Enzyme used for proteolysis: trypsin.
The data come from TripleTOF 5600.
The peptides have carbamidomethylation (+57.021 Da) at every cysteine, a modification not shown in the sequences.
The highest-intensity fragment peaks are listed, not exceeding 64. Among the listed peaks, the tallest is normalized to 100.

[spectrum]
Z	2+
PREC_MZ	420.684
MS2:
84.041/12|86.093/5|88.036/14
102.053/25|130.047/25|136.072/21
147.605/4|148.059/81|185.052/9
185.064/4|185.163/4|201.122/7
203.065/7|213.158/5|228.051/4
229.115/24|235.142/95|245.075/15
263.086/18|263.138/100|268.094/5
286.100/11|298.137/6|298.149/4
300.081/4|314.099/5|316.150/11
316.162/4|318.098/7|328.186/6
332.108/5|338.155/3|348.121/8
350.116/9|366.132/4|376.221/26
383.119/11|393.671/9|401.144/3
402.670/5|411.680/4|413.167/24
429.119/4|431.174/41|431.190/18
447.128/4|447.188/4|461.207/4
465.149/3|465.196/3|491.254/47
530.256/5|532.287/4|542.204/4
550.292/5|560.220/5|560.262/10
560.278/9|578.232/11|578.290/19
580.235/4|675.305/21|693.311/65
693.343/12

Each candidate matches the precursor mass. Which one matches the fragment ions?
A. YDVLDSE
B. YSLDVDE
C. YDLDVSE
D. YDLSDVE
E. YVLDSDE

YVLDSDE, listed as E.

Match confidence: very likely
Marked peaks: y1 (148.059) | y2 (263.086) | y3 (350.116) | y4 (465.149) | y5 (578.232) | b2 (263.138) | b3 (376.221) | b4 (491.254) | b5 (578.290) | b6 (693.311) | y2-H2O (245.075) | y3-H2O (332.108) | y4-H2O (447.128) | y5-H2O (560.220) | b5-H2O (560.278) | b6-H2O (675.305) | a2 (235.142) | precursor-H2O 2+ (411.680) | int VL-CO (185.163) | int DS (203.065) | int VL (213.158) | int LDS-H2O (298.137) | int LDS (316.150) | int VLD (328.186) | int LDSD (431.174) | imm(E) (102.053)